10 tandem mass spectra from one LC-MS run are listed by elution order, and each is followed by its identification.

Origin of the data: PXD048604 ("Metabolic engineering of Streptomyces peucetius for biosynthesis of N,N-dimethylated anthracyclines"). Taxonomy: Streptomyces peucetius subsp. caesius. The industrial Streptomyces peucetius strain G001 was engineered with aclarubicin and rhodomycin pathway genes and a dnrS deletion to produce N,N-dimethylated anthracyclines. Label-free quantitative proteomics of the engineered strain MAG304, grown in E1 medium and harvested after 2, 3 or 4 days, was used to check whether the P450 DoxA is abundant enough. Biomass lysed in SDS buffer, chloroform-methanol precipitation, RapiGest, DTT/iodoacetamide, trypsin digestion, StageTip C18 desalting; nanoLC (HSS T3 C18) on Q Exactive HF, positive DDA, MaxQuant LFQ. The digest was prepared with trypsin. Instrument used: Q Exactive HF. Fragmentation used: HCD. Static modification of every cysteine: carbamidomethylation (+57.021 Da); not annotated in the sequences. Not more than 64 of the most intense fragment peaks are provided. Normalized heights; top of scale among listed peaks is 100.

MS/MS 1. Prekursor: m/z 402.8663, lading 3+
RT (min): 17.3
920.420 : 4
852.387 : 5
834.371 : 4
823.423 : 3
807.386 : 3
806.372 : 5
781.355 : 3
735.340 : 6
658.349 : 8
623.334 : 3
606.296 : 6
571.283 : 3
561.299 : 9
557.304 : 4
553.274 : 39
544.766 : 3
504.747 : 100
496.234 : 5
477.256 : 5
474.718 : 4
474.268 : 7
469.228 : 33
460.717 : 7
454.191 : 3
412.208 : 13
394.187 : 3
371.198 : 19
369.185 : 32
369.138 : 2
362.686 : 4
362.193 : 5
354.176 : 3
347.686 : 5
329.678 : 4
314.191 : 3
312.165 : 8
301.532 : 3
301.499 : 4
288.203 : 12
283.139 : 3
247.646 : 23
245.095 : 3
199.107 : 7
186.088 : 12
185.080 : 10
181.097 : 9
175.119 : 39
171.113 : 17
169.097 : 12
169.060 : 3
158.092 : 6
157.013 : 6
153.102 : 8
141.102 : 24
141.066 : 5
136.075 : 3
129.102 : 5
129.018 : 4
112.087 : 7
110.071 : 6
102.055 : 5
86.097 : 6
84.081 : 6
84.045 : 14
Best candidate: TPANAEEYRR (firm)
Chemical formula: C50H79N17O18
Interpreted peaks: 84.045 (imm. E-H2O) | 102.055 (imm. E) | 112.087 (imm. R-NH3) | 136.075 (imm. Y) | 141.102 (int(PA-CO)) | 158.092 (y1-NH3+) | 169.097 (int(PA)) | 171.113 (a2+) | 175.119 (y1+) | 181.097 (b2-H2O+) | 186.088 (int(AN)) | 199.107 (b2+) | 247.646 (y3++) | 283.139 (int(PAN)) | 312.165 (y4++) | 314.191 (y2-NH3+) | 354.176 (int(PANA)) | 369.185 (y9+++) | 412.208 (y6++) | 460.717 (y7-NH3++) | 469.228 (y7++) | 477.256 (y3-NH3+) | 496.234 (y8-NH3++) | 504.747 (y8++) | 544.766 (y9-NH3++) | 553.274 (y9++) | 606.296 (y4-NH3+) | 735.340 (y5-NH3+) | 920.420 (y7-NH3+)

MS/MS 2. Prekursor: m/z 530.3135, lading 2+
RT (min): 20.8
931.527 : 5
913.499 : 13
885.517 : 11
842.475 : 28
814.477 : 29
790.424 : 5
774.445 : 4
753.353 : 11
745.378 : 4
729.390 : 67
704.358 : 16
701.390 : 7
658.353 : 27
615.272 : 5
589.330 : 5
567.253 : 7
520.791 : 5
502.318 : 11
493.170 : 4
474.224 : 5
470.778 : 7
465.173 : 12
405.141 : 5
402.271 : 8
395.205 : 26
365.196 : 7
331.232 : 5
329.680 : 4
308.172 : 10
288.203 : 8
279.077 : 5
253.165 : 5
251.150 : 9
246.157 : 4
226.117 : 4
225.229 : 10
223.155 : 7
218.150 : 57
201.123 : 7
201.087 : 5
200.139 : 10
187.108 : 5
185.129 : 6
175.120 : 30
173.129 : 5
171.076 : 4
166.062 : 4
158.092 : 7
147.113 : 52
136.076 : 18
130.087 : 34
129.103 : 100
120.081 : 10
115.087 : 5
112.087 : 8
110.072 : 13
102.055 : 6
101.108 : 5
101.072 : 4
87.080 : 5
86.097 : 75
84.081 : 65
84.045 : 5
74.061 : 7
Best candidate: LRASTEAIAK (firm)
Chemical formula: C45H82N14O15
From protein: Carbamoyl phosphate synthase large chain (carB, A0ABY6I2E7)
Interpreted peaks: 74.061 (imm. T) | 84.045 (imm. E-H2O) | 84.081 (imm. K-NH3) | 86.097 (imm. L/I) | 101.108 (imm. K) | 102.055 (imm. E) | 112.087 (imm. R-NH3) | 129.103 (y1-H2O+) | 130.087 (y1-NH3+) | 147.113 (y1+) | 185.129 (int(AI)) | 200.139 (y2-H2O+) | 201.087 (int(EA)) | 201.123 (y2-NH3+) | 218.150 (y2+) | 253.165 (b2-NH3+) | 308.172 (y6-NH3++) | 329.680 (b6++) | 331.232 (y3+) | 365.196 (b7++) | 402.271 (y4+) | 658.353 (b6+) | 701.390 (y7-H2O+) | 729.390 (b7+) | 790.424 (y8+) | 814.477 (a8+) | 842.475 (b8+)

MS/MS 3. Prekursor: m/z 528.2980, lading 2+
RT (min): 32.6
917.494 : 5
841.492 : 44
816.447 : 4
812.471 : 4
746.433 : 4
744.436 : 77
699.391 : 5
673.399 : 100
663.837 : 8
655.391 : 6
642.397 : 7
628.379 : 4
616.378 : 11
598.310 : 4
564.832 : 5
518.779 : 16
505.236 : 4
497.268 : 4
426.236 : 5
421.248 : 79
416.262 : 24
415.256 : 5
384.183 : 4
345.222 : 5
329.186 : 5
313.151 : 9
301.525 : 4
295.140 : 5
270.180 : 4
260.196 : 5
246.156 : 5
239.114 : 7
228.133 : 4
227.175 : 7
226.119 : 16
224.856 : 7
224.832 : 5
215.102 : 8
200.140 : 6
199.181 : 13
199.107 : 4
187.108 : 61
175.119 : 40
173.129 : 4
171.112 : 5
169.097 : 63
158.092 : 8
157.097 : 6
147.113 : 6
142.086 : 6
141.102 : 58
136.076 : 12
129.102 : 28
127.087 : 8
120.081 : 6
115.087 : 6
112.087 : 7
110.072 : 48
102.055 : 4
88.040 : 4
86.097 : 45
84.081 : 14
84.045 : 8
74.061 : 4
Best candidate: DVPAGSLAVAR (firm)
Chemical formula: C45H78N14O15
From protein: Bifunctional protein GlmU (glmU, A0ABY6I6D9)
Interpreted peaks: 86.097 (imm. L/I) | 88.040 (a1+) | 112.087 (imm. R-NH3) | 141.102 (int(PA-CO)) | 158.092 (y1-NH3+) | 169.097 (int(PA)) | 171.112 (int(AV)) | 175.119 (y1+) | 187.108 (a2+) | 215.102 (b2+) | 226.119 (int(PAG)) | 246.156 (y2+) | 313.151 (int(PAGS)) | 345.222 (y3+) | 416.262 (y4+) | 421.248 (y9++) | 426.236 (int(PAGSL)) | 616.378 (y6+) | 655.391 (y7-H2O+) | 673.399 (y7+) | 744.436 (y8+) | 841.492 (y9+)

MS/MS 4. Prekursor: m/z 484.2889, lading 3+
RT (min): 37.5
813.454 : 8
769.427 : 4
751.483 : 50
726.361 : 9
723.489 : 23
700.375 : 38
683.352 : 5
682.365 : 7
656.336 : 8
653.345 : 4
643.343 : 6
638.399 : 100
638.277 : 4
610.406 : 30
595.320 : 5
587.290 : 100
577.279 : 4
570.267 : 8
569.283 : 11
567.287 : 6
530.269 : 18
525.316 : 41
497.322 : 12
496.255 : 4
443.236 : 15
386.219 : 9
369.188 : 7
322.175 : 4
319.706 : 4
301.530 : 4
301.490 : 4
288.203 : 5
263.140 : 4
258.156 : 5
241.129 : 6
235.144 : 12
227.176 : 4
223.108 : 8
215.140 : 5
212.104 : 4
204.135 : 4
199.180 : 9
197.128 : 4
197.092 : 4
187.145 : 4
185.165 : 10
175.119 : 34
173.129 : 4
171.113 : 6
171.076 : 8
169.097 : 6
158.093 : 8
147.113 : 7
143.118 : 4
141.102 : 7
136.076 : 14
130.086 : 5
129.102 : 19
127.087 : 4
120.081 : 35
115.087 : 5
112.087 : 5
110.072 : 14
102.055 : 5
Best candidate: TRPAVIILGSGPNR (firm)
Chemical formula: C63H111N21O18
Interpreted peaks: 112.087 (imm. R-NH3) | 141.102 (int(PA-CO)) | 143.118 (int(AV-CO)) | 158.093 (y1-NH3+) | 169.097 (int(PA)) | 171.113 (int(AV)) | 175.119 (y1+) | 199.180 (int(II-CO)) | 212.104 (int(PN)) | 227.176 (int(II)) | 241.129 (b2-NH3+) | 258.156 (b2+) | 319.706 (b6++) | 369.188 (y3-NH3+) | 386.219 (y3+) | 443.236 (y4+) | 497.322 (a5+) | 525.316 (b5+) | 530.269 (y5+) | 569.283 (y6-H2O+) | 570.267 (y6-NH3+) | 587.290 (y6+) | 610.406 (a6+) | 638.399 (b6+) | 682.365 (y7-H2O+) | 683.352 (y7-NH3+) | 700.375 (y7+) | 723.489 (a7+) | 751.483 (b7+) | 813.454 (y8+)

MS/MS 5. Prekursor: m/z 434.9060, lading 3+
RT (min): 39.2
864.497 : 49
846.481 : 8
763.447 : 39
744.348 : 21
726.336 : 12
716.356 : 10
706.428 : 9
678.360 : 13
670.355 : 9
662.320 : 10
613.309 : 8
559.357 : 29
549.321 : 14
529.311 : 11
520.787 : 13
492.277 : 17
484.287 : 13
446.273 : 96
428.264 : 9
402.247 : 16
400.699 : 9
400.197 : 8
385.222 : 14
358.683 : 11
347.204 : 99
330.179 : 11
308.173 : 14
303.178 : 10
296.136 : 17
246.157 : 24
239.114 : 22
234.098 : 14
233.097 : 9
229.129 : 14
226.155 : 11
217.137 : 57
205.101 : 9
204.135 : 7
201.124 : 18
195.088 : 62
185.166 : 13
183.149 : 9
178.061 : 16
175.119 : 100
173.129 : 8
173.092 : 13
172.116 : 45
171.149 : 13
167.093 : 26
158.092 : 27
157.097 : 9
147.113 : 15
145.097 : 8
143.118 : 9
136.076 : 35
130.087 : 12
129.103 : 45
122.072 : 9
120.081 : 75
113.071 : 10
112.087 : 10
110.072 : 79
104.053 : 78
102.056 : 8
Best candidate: MIGHTGFLVTAR (firm)
Chemical formula: C58H95N17O15S
From protein: tRNA (adenine(58)-N(1))-methyltransferase TrmI (OGH68_06905, A0ABY6I380)
Interpreted peaks: 104.053 (imm. M) | 110.072 (imm. H) | 112.087 (imm. R-NH3) | 120.081 (imm. F) | 145.097 (int(TA-CO)) | 158.092 (y1-NH3+) | 167.093 (int(GH-CO)) | 173.092 (int(TA)) | 173.129 (int(VT-CO)) | 175.119 (y1+) | 195.088 (int(GH)) | 201.124 (int(VT)) | 217.137 (a2+) | 229.129 (y2-NH3+) | 239.114 (int(HT)) | 246.157 (y2+) | 296.136 (int(GHT)) | 308.173 (int(IGH)) | 330.179 (y3-NH3+) | 347.204 (y3+) | 428.264 (y4-H2O+) | 446.273 (y4+) | 492.277 (y9-H2O++) | 520.787 (y10-H2O++) | 559.357 (y5+) | 706.428 (y6+) | 716.356 (a7+) | 726.336 (b7-H2O+) | 744.348 (b7+) | 763.447 (y7+) | 846.481 (y8-H2O+) | 864.497 (y8+)

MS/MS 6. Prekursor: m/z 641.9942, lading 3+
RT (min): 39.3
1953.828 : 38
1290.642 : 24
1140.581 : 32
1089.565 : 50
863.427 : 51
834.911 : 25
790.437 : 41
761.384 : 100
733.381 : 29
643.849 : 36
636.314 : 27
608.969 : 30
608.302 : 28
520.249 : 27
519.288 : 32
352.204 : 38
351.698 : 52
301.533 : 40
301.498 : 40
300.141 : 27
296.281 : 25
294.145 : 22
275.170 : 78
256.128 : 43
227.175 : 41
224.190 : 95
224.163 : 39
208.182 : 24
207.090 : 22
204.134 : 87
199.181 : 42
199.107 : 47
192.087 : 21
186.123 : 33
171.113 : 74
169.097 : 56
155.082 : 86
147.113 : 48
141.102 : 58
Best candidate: TPGFGTGLYDREGGLQAGK (good)
Chemical formula: C84H130N24O28
Interpreted peaks: 147.113 (y1+) | 171.113 (a2+) | 186.123 (y2-H2O+) | 199.107 (b2+) | 204.134 (y2+) | 256.128 (b3+) | 275.170 (y3+) | 608.302 (y18+++) | 636.314 (prec-NH3+++) | 834.911 (y16++) | 863.427 (y17++)

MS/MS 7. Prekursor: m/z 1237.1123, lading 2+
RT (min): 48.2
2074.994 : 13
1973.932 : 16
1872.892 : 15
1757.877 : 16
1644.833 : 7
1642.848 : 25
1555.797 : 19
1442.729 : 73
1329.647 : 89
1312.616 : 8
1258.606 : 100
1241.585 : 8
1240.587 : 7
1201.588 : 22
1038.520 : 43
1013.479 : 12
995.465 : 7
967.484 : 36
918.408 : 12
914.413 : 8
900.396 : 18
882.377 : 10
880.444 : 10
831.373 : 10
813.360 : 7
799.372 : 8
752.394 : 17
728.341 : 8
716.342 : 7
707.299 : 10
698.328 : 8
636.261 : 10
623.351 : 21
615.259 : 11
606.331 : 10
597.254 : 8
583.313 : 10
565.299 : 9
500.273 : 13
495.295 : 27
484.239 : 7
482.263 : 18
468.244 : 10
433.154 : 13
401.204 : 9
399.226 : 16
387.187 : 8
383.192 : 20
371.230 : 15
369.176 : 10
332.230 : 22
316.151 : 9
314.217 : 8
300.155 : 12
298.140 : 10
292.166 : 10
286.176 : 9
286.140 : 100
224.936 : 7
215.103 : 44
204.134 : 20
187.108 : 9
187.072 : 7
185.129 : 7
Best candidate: VDALTTDDSILAGYASQEQYKGK (firm)
Chemical formula: C107H169N27O40
Interpreted peaks: 185.129 (int(AL)) | 187.072 (int(DA)) | 187.108 (a2+) | 204.134 (y2+) | 215.103 (b2+) | 286.140 (b3+) | 286.176 (int(ALT)) | 292.166 (int(YK)) | 298.140 (int(DSI-H2O)) | 300.155 (int(DAL)) | 314.217 (y3-H2O+) | 316.151 (int(DSI)) | 332.230 (y3+) | 371.230 (a4+) | 399.226 (b4+) | 401.204 (int(DALT)) | 433.154 (int(TTDD)) | 482.263 (b5-H2O+) | 495.295 (y4+) | 500.273 (b5+) | 583.313 (b6-H2O+) | 606.331 (y5-NH3+) | 623.351 (y5+) | 698.328 (b7-H2O+) | 716.342 (b7+) | 752.394 (y6+) | 813.360 (b8-H2O+) | 831.373 (b8+) | 880.444 (y7+) | 900.396 (b9-H2O+) | 918.408 (b9+) | 967.484 (y8+) | 1013.479 (b10-H2O+) | 1038.520 (y9+) | 1201.588 (y10+) | 1240.587 (y11-H2O+) | 1241.585 (y11-NH3+) | 1258.606 (y11+) | 1312.616 (y12-NH3+) | 1329.647 (y12+) | 1442.729 (y13+) | 1555.797 (y14+) | 1642.848 (y15+) | 1757.877 (y16+) | 1872.892 (y17+) | 1973.932 (y18+) | 2074.994 (y19+)

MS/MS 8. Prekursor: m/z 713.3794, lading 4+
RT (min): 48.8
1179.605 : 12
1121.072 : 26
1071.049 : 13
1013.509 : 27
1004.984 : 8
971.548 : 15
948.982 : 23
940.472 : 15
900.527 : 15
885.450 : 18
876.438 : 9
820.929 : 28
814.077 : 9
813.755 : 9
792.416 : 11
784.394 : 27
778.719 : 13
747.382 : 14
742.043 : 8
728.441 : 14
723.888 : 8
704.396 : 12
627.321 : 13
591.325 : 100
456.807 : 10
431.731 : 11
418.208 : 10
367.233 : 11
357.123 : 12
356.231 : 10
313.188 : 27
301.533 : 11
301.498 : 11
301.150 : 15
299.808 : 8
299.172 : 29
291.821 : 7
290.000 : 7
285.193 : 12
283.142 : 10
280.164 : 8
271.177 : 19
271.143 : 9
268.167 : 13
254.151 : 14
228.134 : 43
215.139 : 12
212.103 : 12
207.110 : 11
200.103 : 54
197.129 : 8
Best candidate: VGAALAQTLEQQGHTVAVVDRDPTAFR (good)
Chemical formula: C123H200N38O40
From protein: Trk system potassium uptake protein TrkA (OGH68_28050, A0ABY6ID54)
Interpreted peaks: 200.103 (int(GAA)) | 228.134 (b3+) | 271.177 (a4+) | 283.142 (int(AQT-H2O)) | 299.172 (b4+) | 301.150 (int(AQT)) | 313.188 (int(LAQ)) | 431.731 (y7++) | 591.325 (y5+) | 723.888 (y13++) | 747.382 (y20+++) | 792.416 (y14++) | 813.755 (y22+++) | 820.929 (y15++) | 876.438 (y16-NH3++) | 940.472 (y17-NH3++) | 948.982 (y17++) | 1013.509 (y18++)

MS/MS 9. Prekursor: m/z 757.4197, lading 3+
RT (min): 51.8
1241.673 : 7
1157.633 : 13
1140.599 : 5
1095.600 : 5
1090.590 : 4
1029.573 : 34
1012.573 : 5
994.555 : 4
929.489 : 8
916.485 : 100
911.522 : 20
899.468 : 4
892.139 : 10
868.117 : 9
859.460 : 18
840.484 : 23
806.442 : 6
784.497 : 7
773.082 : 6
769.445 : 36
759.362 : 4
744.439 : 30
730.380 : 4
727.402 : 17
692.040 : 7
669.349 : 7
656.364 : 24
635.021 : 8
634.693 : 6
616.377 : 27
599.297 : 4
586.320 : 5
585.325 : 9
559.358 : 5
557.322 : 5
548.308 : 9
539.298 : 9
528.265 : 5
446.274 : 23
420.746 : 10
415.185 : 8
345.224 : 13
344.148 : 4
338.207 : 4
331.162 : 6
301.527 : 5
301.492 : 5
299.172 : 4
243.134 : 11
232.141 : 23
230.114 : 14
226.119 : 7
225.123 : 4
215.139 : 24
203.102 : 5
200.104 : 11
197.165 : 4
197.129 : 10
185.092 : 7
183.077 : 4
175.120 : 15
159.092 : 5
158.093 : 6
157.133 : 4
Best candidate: KIDEVAIAATTQIGDQGLTLGR (firm)
Chemical formula: C97H168N28O34
From protein: Acetyl-CoA C-acyltransferase (OGH68_29140, A0ABY6IDP4)
Interpreted peaks: 158.093 (y1-NH3+) | 175.120 (y1+) | 185.092 (int(TT-H2O)) | 197.129 (int(LT-H2O)) | 203.102 (int(TT)) | 215.139 (int(LT)) | 230.114 (int(TQ)) | 232.141 (y2+) | 299.172 (int(QIG)) | 331.162 (int(TTQ)) | 344.148 (int(DEV)) | 345.224 (y3+) | 415.185 (int(DEVA)) | 420.746 (b8++) | 446.274 (y4+) | 548.308 (b11-H2O++) | 559.358 (y5+) | 585.325 (b5+) | 616.377 (y6+) | 656.364 (b6+) | 727.402 (y7-NH3+) | 744.439 (y7+) | 769.445 (b7+) | 840.484 (b8+) | 859.460 (y8+) | 899.468 (y9-NH3+) | 911.522 (b9+) | 916.485 (y9+) | 994.555 (b10-H2O+) | 1012.573 (b10+) | 1029.573 (y10+) | 1095.600 (b11-H2O+) | 1140.599 (y11-NH3+) | 1157.633 (y11+) | 1241.673 (b12+)

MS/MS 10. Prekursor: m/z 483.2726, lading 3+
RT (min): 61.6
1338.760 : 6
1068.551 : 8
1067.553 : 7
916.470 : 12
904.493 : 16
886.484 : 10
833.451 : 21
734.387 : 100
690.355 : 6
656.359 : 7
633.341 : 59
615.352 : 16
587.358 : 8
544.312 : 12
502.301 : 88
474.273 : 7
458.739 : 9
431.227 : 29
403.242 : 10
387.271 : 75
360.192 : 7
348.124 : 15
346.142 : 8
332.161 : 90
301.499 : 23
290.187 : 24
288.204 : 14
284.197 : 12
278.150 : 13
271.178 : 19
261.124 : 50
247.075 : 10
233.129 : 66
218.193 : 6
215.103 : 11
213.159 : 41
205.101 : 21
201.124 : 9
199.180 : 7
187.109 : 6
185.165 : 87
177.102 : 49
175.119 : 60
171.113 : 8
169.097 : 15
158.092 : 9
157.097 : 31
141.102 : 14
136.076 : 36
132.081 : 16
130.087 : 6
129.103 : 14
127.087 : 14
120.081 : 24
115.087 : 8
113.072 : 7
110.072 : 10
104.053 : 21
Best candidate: VLAPYAVTMDVLR (firm)
Chemical formula: C66H110N16O18S
Interpreted peaks: 104.053 (imm. M) | 136.076 (imm. Y) | 141.102 (int(AP-CO)) | 158.092 (y1-NH3+) | 169.097 (int(AP)) | 171.113 (int(AV)) | 175.119 (y1+) | 185.165 (a2+) | 187.109 (int(DV-CO)) | 201.124 (int(VT)) | 213.159 (b2+) | 215.103 (int(DV)) | 233.129 (int(PY-CO)) | 247.075 (int(MD)) | 261.124 (int(PY)) | 271.178 (y2-NH3+) | 284.197 (b3+) | 288.204 (y2+) | 332.161 (int(APY)) | 346.142 (int(MDV)) | 348.124 (int(TMD)) | 387.271 (y3+) | 431.227 (int(PYAV)) | 502.301 (y4+) | 544.312 (b5+) | 587.358 (a6+) | 615.352 (b6+) | 633.341 (y5+) | 734.387 (y6+) | 833.451 (y7+) | 886.484 (y8-H2O+) | 904.493 (y8+) | 1067.553 (y9+) | 1068.551 (y9+ 13C)